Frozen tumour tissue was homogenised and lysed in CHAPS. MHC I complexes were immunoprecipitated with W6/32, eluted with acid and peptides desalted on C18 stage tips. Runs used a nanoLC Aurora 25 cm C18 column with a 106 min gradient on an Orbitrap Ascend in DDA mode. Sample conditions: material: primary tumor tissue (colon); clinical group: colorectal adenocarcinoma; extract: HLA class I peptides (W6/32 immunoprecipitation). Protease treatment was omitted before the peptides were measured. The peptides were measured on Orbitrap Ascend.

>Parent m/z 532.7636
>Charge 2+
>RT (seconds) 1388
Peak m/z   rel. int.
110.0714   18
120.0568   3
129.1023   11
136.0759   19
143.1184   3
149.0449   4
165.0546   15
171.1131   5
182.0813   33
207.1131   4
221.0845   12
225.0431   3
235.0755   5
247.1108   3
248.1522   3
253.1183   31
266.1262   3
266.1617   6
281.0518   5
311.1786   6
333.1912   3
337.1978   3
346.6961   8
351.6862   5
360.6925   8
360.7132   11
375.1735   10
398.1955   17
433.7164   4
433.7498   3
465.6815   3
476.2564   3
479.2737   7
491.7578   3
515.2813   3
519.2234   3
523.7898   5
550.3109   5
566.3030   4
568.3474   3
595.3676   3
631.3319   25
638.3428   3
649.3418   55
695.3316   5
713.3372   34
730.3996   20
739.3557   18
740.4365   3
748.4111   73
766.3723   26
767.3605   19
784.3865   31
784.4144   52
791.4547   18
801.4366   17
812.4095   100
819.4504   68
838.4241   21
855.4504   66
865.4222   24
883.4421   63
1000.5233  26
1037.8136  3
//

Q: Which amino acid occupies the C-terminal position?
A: Residue: tyrosine (Y).

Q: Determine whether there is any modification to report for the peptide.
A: Yes. The peptide carries the following: oxidation on M6.

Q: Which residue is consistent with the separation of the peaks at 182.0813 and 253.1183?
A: The gap equals 71.0370 and corresponds to alanine (A), which has a residue mass of 71.0371.

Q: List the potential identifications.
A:
* HKVNSM(ox)VAY [99%]

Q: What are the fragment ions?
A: y1 182.0813, y2 253.1183, b2 266.1617, b4 479.2737, b5 566.3030, b6 713.3372, b7 812.4095, b8 883.4421, b2-H2O 248.1522, b6-CH4SO 649.3418, b6-H2O 695.3316, b7-CH4SO 748.4111, b7-NH3²⁺ 398.1955, b8-CH4SO 819.4504, b8-NH3²⁺ 433.7164, a7 784.4144, a8 855.4504, H immonium 110.0714, Y immonium 136.0759